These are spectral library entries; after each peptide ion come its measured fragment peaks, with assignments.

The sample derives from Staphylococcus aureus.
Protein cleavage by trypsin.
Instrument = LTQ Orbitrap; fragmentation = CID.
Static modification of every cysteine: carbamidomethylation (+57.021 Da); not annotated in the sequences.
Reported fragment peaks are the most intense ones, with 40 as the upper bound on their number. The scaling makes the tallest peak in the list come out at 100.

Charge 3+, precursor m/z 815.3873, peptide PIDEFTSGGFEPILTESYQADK
- 333.177 (8) (y3)
- 355.071 (18)
- 461.235 (10) (y4)
- 527.756 (10) (y9^2)
- 602.282 (10) (b5)
- 623.820 (16) (y11-H2O^2)
- 624.305 (35) (y5)
- 632.825 (68) (y11^2)
- 639.287 (11)
- 692.791 (7)
- 695.830 (32)
- 703.331 (18) (b6)
- 711.331 (52) (y6)
- 749.334 (35)
- 752.372 (56)
- 771.399 (12)
- 778.068 (10)
- 793.890 (13)
- 798.374 (7)
- 802.895 (40)
- 803.716 (15)
- 805.881 (10)
- 840.374 (41) (y7)
- 858.412 (19)
- 904.405 (13) (b9)
- 910.933 (14)
- 932.470 (8)
- 941.422 (79) (y8)
- 983.460 (15)
- 983.960 (21)
- 1051.473 (24) (b10)
- 1054.506 (25) (y9)
- 1092.012 (24)
- 1118.532 (8)
- 1162.498 (7) (b11-H2O)
- 1180.516 (100) (b11)
- 1246.628 (11) (y11-H2O)
- 1264.642 (27) (y11)
- 1390.652 (29) (b13)
- 1503.736 (11) (b14)
Confidence: secure

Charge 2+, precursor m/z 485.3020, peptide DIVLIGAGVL
- 129.422 (1)
- 149.669 (2)
- 155.902 (1)
- 221.139 (2)
- 229.119 (1) (b2)
- 237.633 (1)
- 244.866 (1)
- 274.039 (11)
- 285.156 (3) (int. GAGV)
- 328.188 (1) (b3)
- 416.251 (100) (y5)
- 420.258 (2)
- 441.271 (10) (b4)
- 467.062 (8)
- 468.046 (2)
- 529.333 (3) (y6)
- 554.355 (100) (b5)
- 642.417 (1) (y7)
- 682.416 (3) (b7)
- 838.505 (6) (b9)
Confidence: secure